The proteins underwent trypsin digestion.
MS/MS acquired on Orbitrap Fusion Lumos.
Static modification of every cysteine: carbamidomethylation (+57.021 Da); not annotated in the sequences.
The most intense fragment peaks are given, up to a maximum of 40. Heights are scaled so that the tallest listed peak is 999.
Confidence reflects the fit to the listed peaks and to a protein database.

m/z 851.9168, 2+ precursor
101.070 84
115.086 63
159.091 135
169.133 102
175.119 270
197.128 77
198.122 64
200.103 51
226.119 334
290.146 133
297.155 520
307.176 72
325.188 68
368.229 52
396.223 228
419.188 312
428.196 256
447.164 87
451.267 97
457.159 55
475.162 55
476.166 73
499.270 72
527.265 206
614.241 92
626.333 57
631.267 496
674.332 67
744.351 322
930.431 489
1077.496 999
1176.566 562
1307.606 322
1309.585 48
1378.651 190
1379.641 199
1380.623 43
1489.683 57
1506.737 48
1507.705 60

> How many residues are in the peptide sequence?
14 residues long.

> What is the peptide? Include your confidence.
VPQAMVFWLPDEDR
Assignment confidence: 99%

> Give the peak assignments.
m/z 101.070: imm(Q)
m/z 159.091: imm(W)
m/z 169.133: a2+
m/z 175.119: y1+
m/z 197.128: b2+
m/z 198.122: internal PQ-CO
m/z 200.103: internal QA
m/z 226.119: internal PQ
m/z 290.146: y2+
m/z 297.155: internal PQA
m/z 307.176: b3-H2O+
m/z 325.188: b3+
m/z 368.229: a4+
m/z 396.223: b4+
m/z 419.188: y3+
m/z 428.196: internal PQAM
m/z 457.159: internal PDED
m/z 499.270: a5+
m/z 527.265: b5+
m/z 614.241: y5-NH3+
m/z 626.333: b6+
m/z 631.267: y5+
m/z 674.332: internal PQAMVF
m/z 744.351: y6+
m/z 930.431: y7+
m/z 1077.496: y8+
m/z 1176.566: y9+
m/z 1307.606: y10+
m/z 1378.651: y11+
m/z 1489.683: y12-NH3+

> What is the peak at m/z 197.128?
Identity of m/z 197.128: b2+ - the first 2 residues (VP), charge 1+.